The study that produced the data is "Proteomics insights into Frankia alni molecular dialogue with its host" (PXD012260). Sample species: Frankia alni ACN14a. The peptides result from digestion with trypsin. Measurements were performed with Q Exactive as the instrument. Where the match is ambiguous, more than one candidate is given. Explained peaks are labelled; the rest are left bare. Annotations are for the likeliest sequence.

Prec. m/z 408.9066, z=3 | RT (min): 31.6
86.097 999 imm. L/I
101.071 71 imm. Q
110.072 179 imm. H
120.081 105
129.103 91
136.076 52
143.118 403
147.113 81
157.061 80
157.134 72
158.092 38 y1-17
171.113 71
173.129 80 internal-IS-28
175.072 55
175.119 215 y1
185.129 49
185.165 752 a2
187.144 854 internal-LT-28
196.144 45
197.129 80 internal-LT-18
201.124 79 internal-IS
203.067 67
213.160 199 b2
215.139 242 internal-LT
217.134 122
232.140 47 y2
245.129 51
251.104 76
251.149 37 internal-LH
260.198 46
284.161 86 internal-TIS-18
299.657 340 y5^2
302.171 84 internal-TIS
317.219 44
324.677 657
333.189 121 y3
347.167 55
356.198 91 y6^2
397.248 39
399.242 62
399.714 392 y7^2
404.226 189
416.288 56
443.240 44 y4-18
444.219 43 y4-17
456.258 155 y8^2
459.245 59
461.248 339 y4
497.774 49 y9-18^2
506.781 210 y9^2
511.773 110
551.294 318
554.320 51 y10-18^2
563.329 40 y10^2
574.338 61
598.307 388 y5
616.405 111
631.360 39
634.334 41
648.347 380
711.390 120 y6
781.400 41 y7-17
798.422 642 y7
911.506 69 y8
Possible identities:
- VLTISLHQTGR (prob. 99%)
Monoisotopic mass: 1223.6986 Da
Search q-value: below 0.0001
Protein's organism: Frankia alni
Measured neutral mass: 1223.698 Da